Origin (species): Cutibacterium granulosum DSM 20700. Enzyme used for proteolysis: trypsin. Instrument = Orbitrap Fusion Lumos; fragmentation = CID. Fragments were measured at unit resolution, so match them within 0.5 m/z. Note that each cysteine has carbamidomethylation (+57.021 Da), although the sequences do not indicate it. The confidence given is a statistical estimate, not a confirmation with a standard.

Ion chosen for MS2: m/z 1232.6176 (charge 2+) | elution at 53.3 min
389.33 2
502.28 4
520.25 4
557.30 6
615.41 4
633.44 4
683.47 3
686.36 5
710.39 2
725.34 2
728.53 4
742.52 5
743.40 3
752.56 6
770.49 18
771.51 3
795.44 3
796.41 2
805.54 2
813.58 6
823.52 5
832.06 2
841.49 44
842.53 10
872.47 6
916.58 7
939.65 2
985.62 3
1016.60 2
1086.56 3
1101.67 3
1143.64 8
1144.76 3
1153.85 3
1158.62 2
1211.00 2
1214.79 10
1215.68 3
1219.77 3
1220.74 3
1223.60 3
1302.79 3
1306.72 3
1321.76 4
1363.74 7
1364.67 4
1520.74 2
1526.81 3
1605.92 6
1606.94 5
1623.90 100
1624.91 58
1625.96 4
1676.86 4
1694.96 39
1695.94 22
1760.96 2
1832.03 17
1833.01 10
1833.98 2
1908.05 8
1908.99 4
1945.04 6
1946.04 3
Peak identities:
  557.30 y5
  686.36 y6
  872.47 y8
  985.62 y9
  1086.56 y10
  1143.64 y11
  1306.72 y12
  1363.74 y13
  1526.81 y14
  1623.90 y15
  1694.96 y16
  1832.03 y17
  916.58 y17++
  1945.04 y18
  1153.85 y21++
  520.25 b5
  633.44 b6
  770.49 b7
  841.49 b8
  1101.67 b10
  1158.62 b11
  1321.76 b12
  1908.05 b18
  1605.92 y15-H2O
  1676.86 y16-H2O
  389.33 b4-H2O
  502.28 b5-H2O
  615.41 b6-H2O
  752.56 b7-H2O
  823.52 b8-H2O
  1760.96 b17-H2O
  742.52 a7
  813.58 a8
  771.51 b7 iso1
  842.53 b8 iso1
  1144.76 y11 iso1
  1364.67 y13 iso1
  1606.94 y15-H2O iso1
  1624.91 y15 iso1
  1695.94 y16 iso1
  1833.01 y17 iso1
  1908.99 b18 iso1
  1946.04 y18 iso1
Call: SATFILHAPYGYGTLSVESGTHR
Posterior probability: 0.99
Lower-ranked matches: -
Theoretical neutral mass: 2463.2183 Da; Error: +1.0 ppm; Intensity explained: 88%; Species: Cutibacterium granulosum; Observed mass: 2463.221 Da; Residues the ladder does not order: S1-A2, T3-I5, S16-V17, S19-R23